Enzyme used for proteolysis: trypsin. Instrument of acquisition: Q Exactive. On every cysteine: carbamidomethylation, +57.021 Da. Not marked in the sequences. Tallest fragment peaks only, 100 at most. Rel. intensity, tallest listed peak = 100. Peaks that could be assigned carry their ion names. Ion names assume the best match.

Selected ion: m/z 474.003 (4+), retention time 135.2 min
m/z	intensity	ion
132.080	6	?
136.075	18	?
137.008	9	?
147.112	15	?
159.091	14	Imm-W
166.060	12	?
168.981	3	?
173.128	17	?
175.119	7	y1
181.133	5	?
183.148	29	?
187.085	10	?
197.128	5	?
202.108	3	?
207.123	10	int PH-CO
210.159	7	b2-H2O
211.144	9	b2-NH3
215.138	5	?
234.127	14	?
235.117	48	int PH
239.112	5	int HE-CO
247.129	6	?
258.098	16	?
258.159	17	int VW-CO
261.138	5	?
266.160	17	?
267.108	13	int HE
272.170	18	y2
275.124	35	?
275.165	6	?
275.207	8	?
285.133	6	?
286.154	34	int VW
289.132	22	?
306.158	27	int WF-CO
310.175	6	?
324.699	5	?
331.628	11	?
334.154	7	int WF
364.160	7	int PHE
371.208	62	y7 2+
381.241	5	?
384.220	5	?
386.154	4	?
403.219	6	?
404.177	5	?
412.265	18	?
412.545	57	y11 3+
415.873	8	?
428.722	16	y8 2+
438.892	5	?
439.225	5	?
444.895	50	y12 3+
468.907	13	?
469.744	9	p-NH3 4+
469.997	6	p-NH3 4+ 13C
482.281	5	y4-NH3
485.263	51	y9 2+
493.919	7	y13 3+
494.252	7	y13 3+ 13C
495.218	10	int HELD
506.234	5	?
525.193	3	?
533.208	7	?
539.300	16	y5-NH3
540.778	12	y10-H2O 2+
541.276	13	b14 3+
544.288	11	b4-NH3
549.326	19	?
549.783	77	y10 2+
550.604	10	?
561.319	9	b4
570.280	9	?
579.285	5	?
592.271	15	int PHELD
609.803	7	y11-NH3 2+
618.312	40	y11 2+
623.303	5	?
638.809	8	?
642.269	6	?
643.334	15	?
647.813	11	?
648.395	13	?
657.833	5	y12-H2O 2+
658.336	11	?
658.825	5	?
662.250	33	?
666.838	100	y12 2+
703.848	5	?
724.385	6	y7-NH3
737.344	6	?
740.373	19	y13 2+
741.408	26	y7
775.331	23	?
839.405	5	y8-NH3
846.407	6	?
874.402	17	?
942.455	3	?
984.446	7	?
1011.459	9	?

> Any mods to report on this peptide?
The answer is no.

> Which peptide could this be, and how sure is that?
KVWFPHELDGQGARPR (0.99)
Likely also present: HHEEEIVHHKK (3+), giving 147.112 [y1], 275.124 [b2], 275.207 [y2], 412.265 [y3], 533.208 [b4], 549.326 [y4], 648.395 [y5], 662.250 [b5], 775.331 [b6], 874.402 [b7], 1011.459 [b8]